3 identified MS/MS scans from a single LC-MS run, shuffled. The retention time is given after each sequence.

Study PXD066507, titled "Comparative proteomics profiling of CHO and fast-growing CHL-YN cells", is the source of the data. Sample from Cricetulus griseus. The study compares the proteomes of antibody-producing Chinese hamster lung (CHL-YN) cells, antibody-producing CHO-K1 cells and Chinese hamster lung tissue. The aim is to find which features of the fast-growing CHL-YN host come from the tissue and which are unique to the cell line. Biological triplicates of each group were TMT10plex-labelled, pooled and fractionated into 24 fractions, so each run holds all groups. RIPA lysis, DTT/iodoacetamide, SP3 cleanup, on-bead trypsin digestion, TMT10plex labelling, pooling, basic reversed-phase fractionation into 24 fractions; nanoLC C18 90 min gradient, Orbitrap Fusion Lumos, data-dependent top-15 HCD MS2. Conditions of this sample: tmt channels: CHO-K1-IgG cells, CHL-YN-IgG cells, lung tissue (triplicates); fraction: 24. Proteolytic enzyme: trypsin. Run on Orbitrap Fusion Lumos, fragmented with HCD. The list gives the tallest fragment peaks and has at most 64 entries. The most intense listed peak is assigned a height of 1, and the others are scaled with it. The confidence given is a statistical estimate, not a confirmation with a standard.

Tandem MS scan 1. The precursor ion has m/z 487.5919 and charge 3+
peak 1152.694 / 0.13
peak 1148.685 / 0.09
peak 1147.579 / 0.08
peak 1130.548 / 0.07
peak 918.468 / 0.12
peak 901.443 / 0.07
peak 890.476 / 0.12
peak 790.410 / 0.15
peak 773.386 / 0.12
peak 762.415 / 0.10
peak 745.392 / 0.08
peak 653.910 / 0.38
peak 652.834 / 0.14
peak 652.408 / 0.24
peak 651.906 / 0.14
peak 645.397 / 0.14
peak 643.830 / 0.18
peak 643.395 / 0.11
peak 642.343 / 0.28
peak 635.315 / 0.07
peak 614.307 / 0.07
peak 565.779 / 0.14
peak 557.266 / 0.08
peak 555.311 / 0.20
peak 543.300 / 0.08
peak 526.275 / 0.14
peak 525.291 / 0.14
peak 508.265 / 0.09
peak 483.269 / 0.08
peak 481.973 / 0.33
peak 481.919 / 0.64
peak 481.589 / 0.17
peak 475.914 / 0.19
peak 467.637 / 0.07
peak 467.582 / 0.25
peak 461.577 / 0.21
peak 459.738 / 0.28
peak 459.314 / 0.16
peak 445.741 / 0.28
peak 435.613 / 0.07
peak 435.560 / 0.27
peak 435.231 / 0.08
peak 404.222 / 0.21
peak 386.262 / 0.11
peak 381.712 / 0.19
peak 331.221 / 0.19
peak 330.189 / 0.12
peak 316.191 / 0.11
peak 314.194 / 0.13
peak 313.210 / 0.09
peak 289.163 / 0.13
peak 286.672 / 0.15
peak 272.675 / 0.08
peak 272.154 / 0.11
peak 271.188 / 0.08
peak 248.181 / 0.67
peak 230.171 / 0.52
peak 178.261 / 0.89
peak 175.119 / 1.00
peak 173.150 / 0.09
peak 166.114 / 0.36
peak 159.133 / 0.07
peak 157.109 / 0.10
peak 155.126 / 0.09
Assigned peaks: y1 +R (175.12), y2 +R (331.22), y2++ (166.11), y4 +PN(+0.98) (543.30), y4++ (272.15), b3++ +(+229.16)-RGE (286.67), b4++ +S (330.19), b5 +M (790.41), b6 +Q (918.47), b6++ (459.74), b7++ +P (508.27), b8 +N(+0.98) (1130.55), b8++ (565.78), b9++ +R (643.83), y1-H2O (157.11), y2-H2O (313.21), y2-NH3 (314.19), y4-H2O (525.29), y4-NH3 (526.28), b3-NH3 (555.31), b4-NH3 (642.34), b5-NH3 (773.39), b6-NH3 (901.44), b8-NH3++ (557.27), b9-NH3++ (635.32), a5 (762.42), a6 (890.48), parent-H2O+++ (481.59), parent-NH3+++ (481.92), whole tag (230.17)
Leading candidate: (+229.16)-RGESMQPN(+0.98)RR
Confidence in the match: confident, 99%
tR = 13.8 min

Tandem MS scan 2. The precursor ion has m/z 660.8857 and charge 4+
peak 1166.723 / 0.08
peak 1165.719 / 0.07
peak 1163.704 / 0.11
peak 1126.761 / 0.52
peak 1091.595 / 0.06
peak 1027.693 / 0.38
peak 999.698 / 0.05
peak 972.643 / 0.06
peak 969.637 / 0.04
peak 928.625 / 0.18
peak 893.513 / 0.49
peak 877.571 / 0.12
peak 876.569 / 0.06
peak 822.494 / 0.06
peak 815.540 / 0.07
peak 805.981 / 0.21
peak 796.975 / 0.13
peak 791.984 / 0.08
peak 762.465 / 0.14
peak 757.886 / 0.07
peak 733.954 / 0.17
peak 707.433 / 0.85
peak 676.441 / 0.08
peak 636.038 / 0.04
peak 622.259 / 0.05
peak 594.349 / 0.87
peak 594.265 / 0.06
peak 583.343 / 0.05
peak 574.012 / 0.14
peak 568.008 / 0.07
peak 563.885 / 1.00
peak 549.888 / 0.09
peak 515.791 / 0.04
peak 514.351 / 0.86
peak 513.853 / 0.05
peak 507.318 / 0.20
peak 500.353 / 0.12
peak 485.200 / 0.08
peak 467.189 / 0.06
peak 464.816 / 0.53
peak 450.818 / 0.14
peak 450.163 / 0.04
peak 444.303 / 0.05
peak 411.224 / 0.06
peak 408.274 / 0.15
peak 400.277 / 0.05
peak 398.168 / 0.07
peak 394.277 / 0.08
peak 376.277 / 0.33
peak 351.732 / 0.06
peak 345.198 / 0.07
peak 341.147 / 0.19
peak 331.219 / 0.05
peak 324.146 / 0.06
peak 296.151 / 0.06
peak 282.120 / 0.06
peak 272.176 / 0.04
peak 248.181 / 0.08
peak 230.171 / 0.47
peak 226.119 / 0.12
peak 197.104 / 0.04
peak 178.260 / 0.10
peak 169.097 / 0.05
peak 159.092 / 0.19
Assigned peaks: y1 +K(+229.16) (376.28), y2 +M (507.32), y3 +S (594.35), y4 +L (707.43), y5 +W (893.51), y6++ +H (515.79), y11++ (757.89), b1 +(+229.16)-D (345.20), b2++ +K(+229.16) (351.73), b3 +L (815.54), b3++ (408.27), b4 +L (928.63), b4++ (464.82), b5 +V (1027.69), b5++ (514.35), b6 +V (1126.76), b6++ (563.89), b8++ +PQ (676.44), b9++ +D (733.95), b10++ +G (762.47), b11++ +S (805.98), b12+++ +H (583.34), b11-H2O++ (796.98), a5 (999.70), int PQ (226.12), int GSH (282.12), int HW-CO (296.15), int HW (324.15), int PQD (341.15), int PQDG (398.17), int PQDGS (485.20), int PQDGSH (622.26), W immonium (159.09), whole tag (230.17)
Leading candidate: (+229.16)-DK(+229.16)LLVVPQDGSHWLSMK(+229.16)
Confidence in the match: confident, 99%
tR = 63.8 min

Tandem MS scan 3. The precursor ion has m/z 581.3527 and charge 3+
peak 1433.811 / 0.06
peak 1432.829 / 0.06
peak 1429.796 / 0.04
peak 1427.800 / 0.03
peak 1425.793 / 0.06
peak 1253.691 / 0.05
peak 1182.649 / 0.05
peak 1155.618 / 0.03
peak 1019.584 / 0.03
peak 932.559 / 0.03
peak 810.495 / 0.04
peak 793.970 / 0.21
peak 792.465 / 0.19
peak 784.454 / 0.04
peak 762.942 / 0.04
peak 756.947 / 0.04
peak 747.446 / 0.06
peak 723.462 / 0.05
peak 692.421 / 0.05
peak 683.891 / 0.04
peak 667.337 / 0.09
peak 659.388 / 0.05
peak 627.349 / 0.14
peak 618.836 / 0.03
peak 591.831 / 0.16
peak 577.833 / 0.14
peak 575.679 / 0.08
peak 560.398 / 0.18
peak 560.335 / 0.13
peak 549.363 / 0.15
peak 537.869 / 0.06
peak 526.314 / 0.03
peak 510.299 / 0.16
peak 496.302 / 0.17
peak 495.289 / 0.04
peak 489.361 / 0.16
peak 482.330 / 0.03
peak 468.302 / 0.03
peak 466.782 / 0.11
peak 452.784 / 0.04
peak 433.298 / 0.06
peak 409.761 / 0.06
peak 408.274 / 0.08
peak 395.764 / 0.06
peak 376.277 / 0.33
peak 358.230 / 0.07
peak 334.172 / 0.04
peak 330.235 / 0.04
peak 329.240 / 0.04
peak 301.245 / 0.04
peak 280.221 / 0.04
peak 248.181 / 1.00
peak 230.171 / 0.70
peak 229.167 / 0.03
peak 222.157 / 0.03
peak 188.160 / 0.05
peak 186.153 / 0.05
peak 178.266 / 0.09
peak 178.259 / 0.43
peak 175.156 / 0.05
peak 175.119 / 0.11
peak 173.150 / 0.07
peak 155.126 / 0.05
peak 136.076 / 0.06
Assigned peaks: y1 +K(+229.16) (376.28), y2 +I (489.36), y3 +A (560.40), y4 +Y (723.46), y5 +S (810.50), y9 (1155.62), b4++ (409.76), b5 +N (932.56), b5++ (466.78), b6 +S (1019.58), b6++ (510.30), b7 +Y (1182.65), b7++ (591.83), b8 +A (1253.69), b8++ (627.35), b9++ +I (683.89), b8-NH3++ (618.84), parent-NH3+++ (575.68), Y immonium (136.08), whole tag (230.17)
Leading candidate: (+229.16)-K(+229.16)GSSNSYAIK(+229.16)
Confidence in the match: confident, 99%
tR = 36.5 min